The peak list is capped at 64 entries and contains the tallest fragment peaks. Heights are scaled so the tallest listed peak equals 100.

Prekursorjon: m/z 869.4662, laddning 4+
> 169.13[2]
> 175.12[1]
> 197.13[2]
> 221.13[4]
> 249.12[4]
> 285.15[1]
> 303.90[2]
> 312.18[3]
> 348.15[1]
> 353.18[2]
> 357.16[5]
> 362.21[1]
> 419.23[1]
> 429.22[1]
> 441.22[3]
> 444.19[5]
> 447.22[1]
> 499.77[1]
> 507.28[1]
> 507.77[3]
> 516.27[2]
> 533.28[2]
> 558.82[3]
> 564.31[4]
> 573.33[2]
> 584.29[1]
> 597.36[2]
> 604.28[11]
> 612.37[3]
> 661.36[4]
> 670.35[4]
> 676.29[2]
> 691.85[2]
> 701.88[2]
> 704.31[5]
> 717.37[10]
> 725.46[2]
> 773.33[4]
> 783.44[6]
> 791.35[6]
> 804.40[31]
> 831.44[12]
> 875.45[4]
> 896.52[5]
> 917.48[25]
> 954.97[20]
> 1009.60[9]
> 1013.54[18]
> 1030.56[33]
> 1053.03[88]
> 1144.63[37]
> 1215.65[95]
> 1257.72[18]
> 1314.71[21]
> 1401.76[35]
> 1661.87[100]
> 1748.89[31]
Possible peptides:
#1 TFLGNKPSVSLLLPVC[Carbamidomethyl]SPYSVGQLLSLYEHR (near certain)
PTMs: carbamidomethylation on C16
Formula: C159H252N40O45S
Calculated monoisotopic mass: 3473.8381 Da
Bond coverage: 22 of 30
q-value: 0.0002
Residues the ladder does not order: T1-F2, P7-L11, P14-V15, P18-Y19, G22-Q23
Fragment assignments:
ion	m/z
PV-CO internal	169.13
y1	175.12
PV internal	197.13
a2	221.13
b2	249.12
LGN internal	285.15
y2	312.18
SPY internal	348.15
PVC[Carbamidomethyl] internal	357.16
b3	362.21
b4	419.23
y3	441.22
PVC[Carbamidomethyl]S internal	444.19
PYSV internal	447.22
b10-H2O 2+	507.28
b10-NH3 2+	507.77
b5	533.28
b11-NH3 2+	564.31
PSVSLL internal	597.36
y4	604.28
b6	661.36
y5	717.37
y6	804.40
y14 2+	831.44
y7	917.48
y16 2+	954.97
b10-H2O	1013.54
y8	1030.56
y18 2+	1053.03
b11	1144.63
y10	1215.65
b12	1257.72
y11	1314.71
y12	1401.76
y14	1661.87
y15	1748.89

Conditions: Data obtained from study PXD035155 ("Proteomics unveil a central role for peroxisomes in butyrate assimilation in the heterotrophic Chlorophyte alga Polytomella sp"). This sample is of Polytomella sp. SAG 198.80 origin. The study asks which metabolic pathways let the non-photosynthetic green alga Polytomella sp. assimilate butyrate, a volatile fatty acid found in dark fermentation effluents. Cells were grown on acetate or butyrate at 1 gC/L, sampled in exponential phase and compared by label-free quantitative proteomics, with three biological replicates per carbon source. Conditions of this sample: strain: SAG 198.80; material: cells; medium: HAP medium with acetate (1 gC/L); time: exponential growth phase. The protein sample was treated with trypsin for digestion. Spectra from Q Exactive HF.